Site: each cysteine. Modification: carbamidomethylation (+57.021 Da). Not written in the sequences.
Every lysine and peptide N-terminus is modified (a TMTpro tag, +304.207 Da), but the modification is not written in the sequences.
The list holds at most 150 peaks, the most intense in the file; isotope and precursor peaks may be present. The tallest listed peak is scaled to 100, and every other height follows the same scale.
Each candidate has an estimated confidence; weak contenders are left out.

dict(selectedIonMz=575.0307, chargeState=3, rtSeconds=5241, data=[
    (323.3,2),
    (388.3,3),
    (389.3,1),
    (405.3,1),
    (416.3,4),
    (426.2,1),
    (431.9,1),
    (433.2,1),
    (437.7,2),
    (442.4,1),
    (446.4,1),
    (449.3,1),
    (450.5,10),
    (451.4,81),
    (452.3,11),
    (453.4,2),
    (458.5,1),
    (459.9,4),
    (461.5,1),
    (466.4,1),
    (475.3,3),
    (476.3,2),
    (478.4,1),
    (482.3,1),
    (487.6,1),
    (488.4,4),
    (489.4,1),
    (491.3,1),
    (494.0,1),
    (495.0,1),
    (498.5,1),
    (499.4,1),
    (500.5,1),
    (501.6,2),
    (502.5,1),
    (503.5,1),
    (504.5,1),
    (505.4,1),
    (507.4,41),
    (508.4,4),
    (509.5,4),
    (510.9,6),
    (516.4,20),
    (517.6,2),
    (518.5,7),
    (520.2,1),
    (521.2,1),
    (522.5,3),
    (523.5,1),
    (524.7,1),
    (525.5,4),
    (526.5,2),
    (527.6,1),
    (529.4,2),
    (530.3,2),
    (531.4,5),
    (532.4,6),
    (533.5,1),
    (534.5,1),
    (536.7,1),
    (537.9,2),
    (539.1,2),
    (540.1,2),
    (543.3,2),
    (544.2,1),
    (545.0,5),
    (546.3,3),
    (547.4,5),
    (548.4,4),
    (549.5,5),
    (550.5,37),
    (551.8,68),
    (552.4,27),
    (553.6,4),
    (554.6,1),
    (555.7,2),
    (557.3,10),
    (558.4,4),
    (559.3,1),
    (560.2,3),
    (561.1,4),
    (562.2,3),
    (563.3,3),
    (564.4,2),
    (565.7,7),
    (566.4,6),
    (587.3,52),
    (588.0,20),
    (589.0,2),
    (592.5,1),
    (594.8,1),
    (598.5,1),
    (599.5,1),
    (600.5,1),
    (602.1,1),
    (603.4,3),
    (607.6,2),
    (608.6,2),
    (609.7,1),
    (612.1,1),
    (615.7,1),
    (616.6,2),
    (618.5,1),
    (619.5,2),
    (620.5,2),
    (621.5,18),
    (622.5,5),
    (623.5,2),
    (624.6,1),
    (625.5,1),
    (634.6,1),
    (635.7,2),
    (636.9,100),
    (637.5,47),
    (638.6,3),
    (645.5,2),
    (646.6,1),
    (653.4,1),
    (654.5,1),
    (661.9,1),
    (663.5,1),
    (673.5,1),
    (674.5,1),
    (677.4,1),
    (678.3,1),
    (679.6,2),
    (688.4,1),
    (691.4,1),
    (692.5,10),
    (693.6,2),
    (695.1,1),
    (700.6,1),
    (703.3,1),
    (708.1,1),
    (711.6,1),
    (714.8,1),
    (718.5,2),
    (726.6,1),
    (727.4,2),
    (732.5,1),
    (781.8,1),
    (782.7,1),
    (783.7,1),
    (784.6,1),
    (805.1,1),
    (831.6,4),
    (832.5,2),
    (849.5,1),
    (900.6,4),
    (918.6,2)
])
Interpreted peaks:
y1+ +K: 451.4
y2+ +V: 550.5
y3+ +A: 621.5
y4+ +A: 692.5
b3+ +NLW: 718.5
b4+ +I: 831.6
b6++ +SL: 516.4
b7++ +A: 551.8
b8++ +A: 587.3
b9++ +V: 636.9
b5-H2O+: 900.6
b6-H2O++: 507.4
y1+ M+1: 452.3
y3+ M+1: 622.5
y4+ M+1: 693.6
b4+ M+1: 832.5
Peptide: NLWISLAAVK
Match confidence: very high, 99%
Mods: only the fixed ones
Chemical formula: C69[13C]14H137N15[15N]4O19
Precursor error: +0.8 ppm
Backbone bonds with an ion: 6 of 9
From protein: UTP--glucose-1-phosphate uridylyltransferase (UGP2, Q16851)
Taxon: Homo sapiens

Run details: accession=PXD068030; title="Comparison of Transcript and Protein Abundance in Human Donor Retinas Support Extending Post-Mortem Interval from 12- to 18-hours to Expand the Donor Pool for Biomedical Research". Organism(s): Homo sapiens. Sample conditions: material: retina (macular punch inferior to fovea); mixed in multiplex: post-mortem interval 12 h and 18 h, 7 donors; fraction: high pH fraction 40% acetonitrile. Digestion of the proteins employed trypsin. The fragmentation method was CID, and the measurements were made on Orbitrap Eclipse. Low-resolution MS/MS; allow 0.5 m/z on fragment masses.